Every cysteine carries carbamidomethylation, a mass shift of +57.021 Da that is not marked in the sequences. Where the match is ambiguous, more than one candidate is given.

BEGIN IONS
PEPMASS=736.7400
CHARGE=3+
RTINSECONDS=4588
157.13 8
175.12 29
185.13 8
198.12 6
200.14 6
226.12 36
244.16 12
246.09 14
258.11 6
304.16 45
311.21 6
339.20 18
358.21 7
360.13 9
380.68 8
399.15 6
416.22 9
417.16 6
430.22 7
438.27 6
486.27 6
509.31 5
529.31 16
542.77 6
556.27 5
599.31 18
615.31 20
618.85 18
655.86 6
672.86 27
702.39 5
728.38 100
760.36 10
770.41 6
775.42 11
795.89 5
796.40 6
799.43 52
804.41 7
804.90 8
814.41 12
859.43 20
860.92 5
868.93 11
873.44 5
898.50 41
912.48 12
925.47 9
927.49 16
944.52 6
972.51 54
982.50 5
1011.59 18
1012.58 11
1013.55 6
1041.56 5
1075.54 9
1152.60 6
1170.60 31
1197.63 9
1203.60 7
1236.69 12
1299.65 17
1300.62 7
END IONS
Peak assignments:
244.16 → y2
358.21 → y3
486.27 → y4
615.31 → y5
799.43 → y7
898.50 → y8
1011.59 → y9
1236.69 → y11
618.85 → y11^2
760.36 → b6
380.68 → b6^2
859.43 → b7
430.22 → b7^2
972.51 → b8
1197.63 → b10
599.31 → b10^2
655.86 → b11^2
157.13 → internal-AI-CO
185.13 → internal-AI
198.12 → internal-PQ-CO
226.12 → internal-PQ
258.11 → internal-EQ
339.20 → internal-IPQ
438.27 → internal-VIPQ
509.31 → internal-PQIVA
Putative peptide: TTKYEHVIPQIVAIEQNPK
Match confidence: 0.99
Modified residues: none
Precursor error: +1.4 ppm
Intensity explained: 45%
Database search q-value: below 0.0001
Source protein: TepA (BATR1942_06200, A0ABM5LWH2)
Protein positions: 64-82
Protein's organism: Bacillus atrophaeus
Measured neutral mass: 2207.198 Da
Order not shown by the fragments: T1-H6, P9-Q10, A13-I14, P18-K19
Another precursor seems to contribute: EGTEIIERLEER (2+, m/z 737.38): y1 175.12, y2 304.16, b4 417.16, y5 702.39, y7 944.52, b9 1041.56, b10 1170.60

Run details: The sample was prepared from Bacillus atrophaeus ATCC 9372. Sample details: strain: ATCC 9372; material: spores; extract: SDS-PAGE single band, trypsin digest. Digestion enzyme: trypsin. Data acquired on Q Exactive HF.